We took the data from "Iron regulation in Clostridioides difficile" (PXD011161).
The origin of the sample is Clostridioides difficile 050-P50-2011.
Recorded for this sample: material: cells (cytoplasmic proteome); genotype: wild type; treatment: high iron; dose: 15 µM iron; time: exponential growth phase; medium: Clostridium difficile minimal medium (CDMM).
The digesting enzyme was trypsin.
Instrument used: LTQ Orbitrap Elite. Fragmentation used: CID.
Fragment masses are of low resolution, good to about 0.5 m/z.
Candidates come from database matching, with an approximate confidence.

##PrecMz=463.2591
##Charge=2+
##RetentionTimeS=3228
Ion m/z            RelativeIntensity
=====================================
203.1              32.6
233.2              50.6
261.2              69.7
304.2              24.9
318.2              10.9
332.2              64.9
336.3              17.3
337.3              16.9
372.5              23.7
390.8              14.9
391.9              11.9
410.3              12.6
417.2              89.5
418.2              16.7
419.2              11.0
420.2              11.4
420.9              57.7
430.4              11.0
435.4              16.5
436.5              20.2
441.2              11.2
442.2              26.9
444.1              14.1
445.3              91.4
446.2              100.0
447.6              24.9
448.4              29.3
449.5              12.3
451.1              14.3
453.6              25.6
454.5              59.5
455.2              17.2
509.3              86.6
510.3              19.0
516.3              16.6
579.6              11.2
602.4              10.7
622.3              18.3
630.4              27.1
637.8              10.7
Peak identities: [(304.2, "y2 +ER"), (417.2, "y3 +L"), (516.3, "y4 +V"), (630.4, "y5 +N"), (410.3, "b4"), (509.3, "b5 +V"), (622.3, "b6 +L"), (454.5, "parent-H2O^2+"), (418.2, "y3 isotope"), (510.3, "b5 isotope")]
Proposed peptide: [Gln->pyro-Glu]-QAINVLER [0.99]
Modifications: cyclisation to pyroglutamate on the N-terminus; Error: +0.8 ppm; Observed mass: 924.504 Da; Order taken from the database: Q1-I3, E7-R8